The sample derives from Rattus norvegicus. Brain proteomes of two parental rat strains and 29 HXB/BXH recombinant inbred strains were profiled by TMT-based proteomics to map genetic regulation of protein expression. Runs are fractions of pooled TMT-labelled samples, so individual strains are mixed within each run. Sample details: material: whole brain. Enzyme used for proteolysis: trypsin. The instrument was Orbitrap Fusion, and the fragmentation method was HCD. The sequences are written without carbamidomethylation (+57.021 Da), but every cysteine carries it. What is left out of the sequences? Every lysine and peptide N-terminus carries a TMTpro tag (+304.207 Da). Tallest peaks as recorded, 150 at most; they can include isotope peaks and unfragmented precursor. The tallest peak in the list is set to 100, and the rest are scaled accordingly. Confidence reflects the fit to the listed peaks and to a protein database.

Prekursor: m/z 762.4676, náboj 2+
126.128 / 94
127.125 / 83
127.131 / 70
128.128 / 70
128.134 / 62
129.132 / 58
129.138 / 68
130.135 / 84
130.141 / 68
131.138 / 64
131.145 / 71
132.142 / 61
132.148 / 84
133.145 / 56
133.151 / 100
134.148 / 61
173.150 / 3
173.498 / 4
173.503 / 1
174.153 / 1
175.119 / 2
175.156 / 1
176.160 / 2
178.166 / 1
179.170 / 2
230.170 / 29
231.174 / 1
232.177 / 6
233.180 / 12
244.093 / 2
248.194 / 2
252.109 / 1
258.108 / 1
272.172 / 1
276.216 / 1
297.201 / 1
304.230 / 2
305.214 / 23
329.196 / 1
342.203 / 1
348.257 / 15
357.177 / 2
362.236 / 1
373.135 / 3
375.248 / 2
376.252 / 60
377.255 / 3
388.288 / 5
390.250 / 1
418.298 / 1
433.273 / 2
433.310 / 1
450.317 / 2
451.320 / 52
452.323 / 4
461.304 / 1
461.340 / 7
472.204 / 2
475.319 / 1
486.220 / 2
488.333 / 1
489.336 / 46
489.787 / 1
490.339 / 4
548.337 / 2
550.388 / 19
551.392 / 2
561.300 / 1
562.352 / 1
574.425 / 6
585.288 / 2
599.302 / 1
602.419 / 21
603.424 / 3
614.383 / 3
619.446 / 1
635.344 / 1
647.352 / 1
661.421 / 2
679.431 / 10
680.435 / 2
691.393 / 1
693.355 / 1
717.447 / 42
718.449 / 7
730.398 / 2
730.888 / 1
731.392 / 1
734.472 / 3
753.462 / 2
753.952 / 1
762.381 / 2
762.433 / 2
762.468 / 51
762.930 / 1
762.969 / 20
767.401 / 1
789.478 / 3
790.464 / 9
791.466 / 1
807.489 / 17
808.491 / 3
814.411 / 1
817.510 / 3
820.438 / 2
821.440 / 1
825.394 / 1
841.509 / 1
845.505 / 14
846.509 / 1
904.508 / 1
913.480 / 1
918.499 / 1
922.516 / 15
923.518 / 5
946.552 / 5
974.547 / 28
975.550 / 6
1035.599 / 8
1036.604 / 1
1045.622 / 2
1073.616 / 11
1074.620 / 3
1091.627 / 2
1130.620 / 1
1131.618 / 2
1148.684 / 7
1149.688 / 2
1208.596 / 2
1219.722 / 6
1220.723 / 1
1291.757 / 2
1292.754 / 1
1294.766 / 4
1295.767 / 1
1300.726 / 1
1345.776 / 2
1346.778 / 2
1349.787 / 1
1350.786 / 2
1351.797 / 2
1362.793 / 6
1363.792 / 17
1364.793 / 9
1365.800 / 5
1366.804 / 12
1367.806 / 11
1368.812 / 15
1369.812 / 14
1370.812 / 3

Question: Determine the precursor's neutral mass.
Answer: 1522.921 Da; that is (m/z − 1.00728) times 2.

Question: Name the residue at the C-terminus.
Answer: Lysine, symbol K.

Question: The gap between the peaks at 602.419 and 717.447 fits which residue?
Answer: The two peaks differ by 115.028; this matches aspartate (D), residue mass 115.027.

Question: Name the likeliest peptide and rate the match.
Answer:
* ALIDQEVK, secure

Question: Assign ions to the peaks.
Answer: 133.151 reporter ion, 126.128 reporter ion, 130.135 reporter ion, 132.148 reporter ion, 127.125 reporter ion, 131.145 reporter ion, 127.131 reporter ion, 128.128 reporter ion, 130.141 reporter ion, 129.138 reporter ion, 131.138 reporter ion, 128.134 reporter ion, 132.142 reporter ion, 134.148 reporter ion, 376.252 b1, 129.132 reporter ion, 133.145 reporter ion, 451.320 y1, 762.468 parent(2+), 489.336 b2, 717.447 b4, 974.547 b6, 305.214 intact tag, 602.419 b3, 762.969 parent(2+) 13C, 550.388 y2, 807.489 y4, 348.257 a1, 922.516 y5, 845.505 b5, 1073.616 b7, 679.431 y3, 790.464 y4-17, 1035.599 y6, 1148.684 y7, 461.340 a2, 718.449 b4 13C, 975.550 b6 13C, 574.425 a3, 946.552 a6, 923.518 y5 13C, 452.323 y1 13C, 490.339 b2 13C, 1074.620 b7 13C, 373.135 int(DQE), 817.510 a5, 789.478 y4-18, 808.491 y4 13C, 377.255 b1 13C, 603.424 b3 13C, 551.392 y2 13C, 1149.688 y7 13C, 753.462 parent-18(2+), 357.177 int(IDQ), 244.093 int(DQ), 486.220 int(IDQE), 472.204 int(DQEV), 1045.622 a7, 661.421 y3-18, 680.435 y3 13C, 753.952 parent-17(2+), 1036.604 y6 13C, 791.466 y4-17 13C, 846.509 b5 13C, 904.508 y5-18, 433.310 y1-18, 258.108 int(QE), 342.203 int(LID)

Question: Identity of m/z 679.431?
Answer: m/z 679.431 is assigned as y3, that is, the last 3 residues (EVK), charge 1+.